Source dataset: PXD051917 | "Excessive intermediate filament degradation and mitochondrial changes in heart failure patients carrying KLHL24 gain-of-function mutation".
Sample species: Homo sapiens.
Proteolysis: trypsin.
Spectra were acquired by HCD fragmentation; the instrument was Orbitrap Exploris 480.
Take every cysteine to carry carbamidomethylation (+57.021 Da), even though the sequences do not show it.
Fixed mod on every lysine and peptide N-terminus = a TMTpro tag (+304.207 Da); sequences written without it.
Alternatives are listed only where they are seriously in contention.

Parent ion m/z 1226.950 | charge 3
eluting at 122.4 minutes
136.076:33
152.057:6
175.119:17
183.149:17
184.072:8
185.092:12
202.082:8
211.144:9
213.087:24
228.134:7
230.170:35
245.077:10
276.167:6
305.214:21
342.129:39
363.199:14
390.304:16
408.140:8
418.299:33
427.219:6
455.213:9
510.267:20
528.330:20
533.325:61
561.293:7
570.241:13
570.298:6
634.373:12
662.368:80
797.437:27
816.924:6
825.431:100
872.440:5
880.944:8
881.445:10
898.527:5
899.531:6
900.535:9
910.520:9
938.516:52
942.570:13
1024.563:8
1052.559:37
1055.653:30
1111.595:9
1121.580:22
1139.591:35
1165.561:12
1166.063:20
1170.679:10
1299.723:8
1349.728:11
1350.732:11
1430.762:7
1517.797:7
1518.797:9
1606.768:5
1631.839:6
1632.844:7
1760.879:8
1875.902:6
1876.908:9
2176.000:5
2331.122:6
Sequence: LDEYLNSPLPDEIDENSMEDIKFSTR (0.99)
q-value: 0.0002 | Protein: Chloride intracellular channel protein 4 (CLIC4, Q9Y696) | Location: 151-176 | Protein's organism: Homo sapiens | Precursor neutral mass: 3677.828 Da | Residues whose order the peaks leave open: P8-L9, P10-I13
Fragment matches: {"136.076": "imm. Y", "175.119": "y1", "183.149": "internal PL-CO", "184.072": "internal NS-H2O", "185.092": "internal SP", "202.082": "internal NS", "211.144": "internal PL", "213.087": "internal PD", "228.134": "internal LN", "245.077": "internal DE", "276.167": "y2", "305.214": "cleaved tag", "342.129": "internal PDE", "363.199": "y3", "390.304": "a1", "408.140": "internal DEY", "418.299": "b1", "455.213": "internal LPDE", "510.267": "y4", "528.330": "y6++", "533.325": "b2", "570.241": "internal PDEID", "634.373": "a3", "662.368": "b3", "797.437": "a4", "825.431": "b4", "880.944": "y12++", "881.445": "y12++ M+1", "910.520": "a5", "938.516": "b5", "942.570": "y5", "1024.563": "a6", "1052.559": "b6", "1055.653": "y6", "1111.595": "a7", "1121.580": "b7-H2O", "1139.591": "b7", "1165.561": "y17++", "1166.063": "y17++ M+1", "1170.679": "y7", "1299.723": "y8", "1349.728": "b9", "1350.732": "b9 M+1", "1430.762": "y9", "1517.797": "y10", "1518.797": "y10 M+1", "1631.839": "y11", "1632.844": "y11 M+1", "1760.879": "y12", "1875.902": "y13", "1876.908": "y13 M+1"}